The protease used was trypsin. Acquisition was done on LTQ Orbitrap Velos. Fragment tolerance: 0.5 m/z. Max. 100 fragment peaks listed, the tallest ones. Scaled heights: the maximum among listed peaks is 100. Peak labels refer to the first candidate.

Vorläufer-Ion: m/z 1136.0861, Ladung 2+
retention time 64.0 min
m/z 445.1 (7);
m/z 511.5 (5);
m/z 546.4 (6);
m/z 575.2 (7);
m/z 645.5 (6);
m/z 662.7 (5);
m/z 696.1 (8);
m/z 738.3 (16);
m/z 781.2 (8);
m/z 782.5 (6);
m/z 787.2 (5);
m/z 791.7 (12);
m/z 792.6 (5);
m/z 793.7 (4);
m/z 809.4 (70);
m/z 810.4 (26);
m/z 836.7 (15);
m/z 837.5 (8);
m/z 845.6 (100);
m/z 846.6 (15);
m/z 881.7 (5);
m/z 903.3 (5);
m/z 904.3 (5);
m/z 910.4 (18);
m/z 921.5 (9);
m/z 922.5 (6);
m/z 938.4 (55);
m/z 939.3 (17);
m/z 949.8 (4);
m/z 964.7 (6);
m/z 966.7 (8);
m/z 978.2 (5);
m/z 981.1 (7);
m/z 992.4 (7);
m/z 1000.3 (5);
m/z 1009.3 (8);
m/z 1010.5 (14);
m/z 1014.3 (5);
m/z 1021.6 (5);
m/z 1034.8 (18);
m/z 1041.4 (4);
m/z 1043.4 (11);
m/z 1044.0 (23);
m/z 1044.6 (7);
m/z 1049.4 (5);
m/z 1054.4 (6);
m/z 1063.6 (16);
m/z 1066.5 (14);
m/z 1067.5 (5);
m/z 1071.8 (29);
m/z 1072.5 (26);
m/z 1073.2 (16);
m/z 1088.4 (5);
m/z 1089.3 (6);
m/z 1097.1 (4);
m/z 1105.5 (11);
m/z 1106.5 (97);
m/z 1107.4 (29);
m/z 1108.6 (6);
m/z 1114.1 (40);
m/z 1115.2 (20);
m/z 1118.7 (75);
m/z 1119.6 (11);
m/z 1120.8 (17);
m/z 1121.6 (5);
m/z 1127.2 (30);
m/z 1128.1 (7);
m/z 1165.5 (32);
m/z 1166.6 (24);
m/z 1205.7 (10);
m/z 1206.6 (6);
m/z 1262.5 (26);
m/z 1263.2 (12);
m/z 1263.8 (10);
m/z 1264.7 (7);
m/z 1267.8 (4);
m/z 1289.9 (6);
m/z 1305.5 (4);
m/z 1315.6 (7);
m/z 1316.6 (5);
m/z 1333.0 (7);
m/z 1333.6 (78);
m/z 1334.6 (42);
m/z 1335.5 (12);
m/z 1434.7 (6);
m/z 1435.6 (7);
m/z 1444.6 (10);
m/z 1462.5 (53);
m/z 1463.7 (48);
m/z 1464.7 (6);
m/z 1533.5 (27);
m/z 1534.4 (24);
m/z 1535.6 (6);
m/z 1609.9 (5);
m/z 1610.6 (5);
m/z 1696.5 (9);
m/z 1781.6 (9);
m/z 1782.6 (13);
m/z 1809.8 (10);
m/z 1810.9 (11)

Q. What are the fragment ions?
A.
575.2,y4
1106.5,y9
1205.7,y10
1333.6,y12
845.6,y15²⁺
1044.0,y19²⁺
738.3,b8
1066.5,b12
1165.5,b13
1809.8,b19
445.1,y3-NH3
1088.4,y9-H2O
1049.4,b12-NH3
910.4,a10
1434.7,a16
809.4,y6 or b9
921.5,b10-NH3 or y7-NH3
938.4,y7 or b10
1009.3,y8 or b11
1262.5,y11 or b14
1444.6,b16-H2O or y13-H2O
1462.5,y13 or b16
1127.2,p-H2O²⁺
1067.5,b12 iso1
1107.4,y9 iso1
1166.6,b13 iso1
1206.6,y10 iso1
1334.6,y12 iso1
1810.9,b19 iso1

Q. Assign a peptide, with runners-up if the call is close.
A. AGGPGLERAEAGVPAEFSIWTR [near certain, 99%]

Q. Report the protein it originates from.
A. Filamin-A (FLNA, P21333), residues 2243 to 2264.

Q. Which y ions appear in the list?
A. y4, y9, y10, y12, y15 and y19.